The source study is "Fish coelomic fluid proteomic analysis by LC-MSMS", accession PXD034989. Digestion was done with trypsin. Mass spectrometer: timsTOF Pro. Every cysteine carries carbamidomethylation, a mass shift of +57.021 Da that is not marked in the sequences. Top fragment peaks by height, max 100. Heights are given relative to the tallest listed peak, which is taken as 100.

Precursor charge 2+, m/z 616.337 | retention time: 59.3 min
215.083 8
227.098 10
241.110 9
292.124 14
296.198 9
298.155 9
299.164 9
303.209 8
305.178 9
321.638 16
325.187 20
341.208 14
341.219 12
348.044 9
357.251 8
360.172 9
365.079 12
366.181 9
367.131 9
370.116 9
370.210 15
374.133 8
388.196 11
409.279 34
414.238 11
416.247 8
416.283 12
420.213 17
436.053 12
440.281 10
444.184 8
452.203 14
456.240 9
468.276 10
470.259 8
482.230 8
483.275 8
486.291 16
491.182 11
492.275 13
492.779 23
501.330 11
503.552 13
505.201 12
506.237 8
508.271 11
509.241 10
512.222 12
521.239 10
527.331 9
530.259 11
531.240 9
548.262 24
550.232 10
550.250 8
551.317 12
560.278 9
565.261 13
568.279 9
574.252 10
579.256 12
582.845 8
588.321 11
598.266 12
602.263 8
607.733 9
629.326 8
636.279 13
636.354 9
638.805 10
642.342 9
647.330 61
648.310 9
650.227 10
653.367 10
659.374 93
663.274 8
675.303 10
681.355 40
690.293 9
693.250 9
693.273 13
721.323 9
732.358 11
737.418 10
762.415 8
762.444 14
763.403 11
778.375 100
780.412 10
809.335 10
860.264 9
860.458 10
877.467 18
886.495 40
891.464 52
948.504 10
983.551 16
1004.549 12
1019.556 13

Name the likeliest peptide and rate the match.
LNLLMVQDASK (prob. 99%)

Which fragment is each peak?
778.375 [y7]; 647.330 [y6]; 891.464 [y8]; 548.262 [y5]; 420.213 [y4]; 341.219 [b3]; 1004.549 [y9]; 530.259 [y5-H2O]; 531.240 [y5-NH3]; 305.178 [y3]; 629.326 [y6-H2O]

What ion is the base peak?
m/z 778.375 corresponds to y7, i.e. the last 7 residues (MVQDASK), charge 1+.

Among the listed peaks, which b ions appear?
b3.

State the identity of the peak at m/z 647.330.
The signal at m/z 647.330 corresponds to y6, namely the last 6 residues (VQDASK), charge 1+.